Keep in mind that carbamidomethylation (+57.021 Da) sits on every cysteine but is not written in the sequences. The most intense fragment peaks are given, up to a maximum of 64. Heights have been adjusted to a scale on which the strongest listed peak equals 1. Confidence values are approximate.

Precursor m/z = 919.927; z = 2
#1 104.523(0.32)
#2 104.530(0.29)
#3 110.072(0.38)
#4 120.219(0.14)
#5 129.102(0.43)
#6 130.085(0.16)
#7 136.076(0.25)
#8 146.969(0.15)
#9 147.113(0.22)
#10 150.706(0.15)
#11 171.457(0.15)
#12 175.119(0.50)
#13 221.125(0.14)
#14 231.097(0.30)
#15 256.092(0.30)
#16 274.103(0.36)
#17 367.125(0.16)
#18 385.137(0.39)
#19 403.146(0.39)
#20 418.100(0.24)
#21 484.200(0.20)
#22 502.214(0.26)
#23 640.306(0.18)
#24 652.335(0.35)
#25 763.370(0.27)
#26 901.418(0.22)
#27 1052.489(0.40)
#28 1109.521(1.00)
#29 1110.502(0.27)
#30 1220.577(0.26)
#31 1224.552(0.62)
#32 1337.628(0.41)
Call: GDTEVLDGPTSDYGKER
Chance of being right: 99%
PTMs: none | Calculated mass: 1837.8330 Da | Explained intensity: 58% | Protein: Phosphomethylpyrimidine synthase (thiC, Q7WQM6) | Protein positions: 95-111 | Taxon: Bordetella bronchiseptica
Peaks accounted for: Imm-Y (136.076), y1 (175.119), int TE (231.097), b3-H2O (256.092), b3 (274.103), b4-H2O (385.137), b4 (403.146), b5-H2O (484.200), b5 (502.214), y5 (652.335), y9 (1052.489), y10 (1109.521), y11 (1224.552), y12 (1337.628)

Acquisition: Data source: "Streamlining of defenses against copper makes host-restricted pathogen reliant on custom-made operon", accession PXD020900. Biological source: Bordetella bronchiseptica. The sample: material: cells; medium: Stainer-Scholte medium. Proteins were cut into peptides with trypsin. Mass spectrometer used: Q Exactive.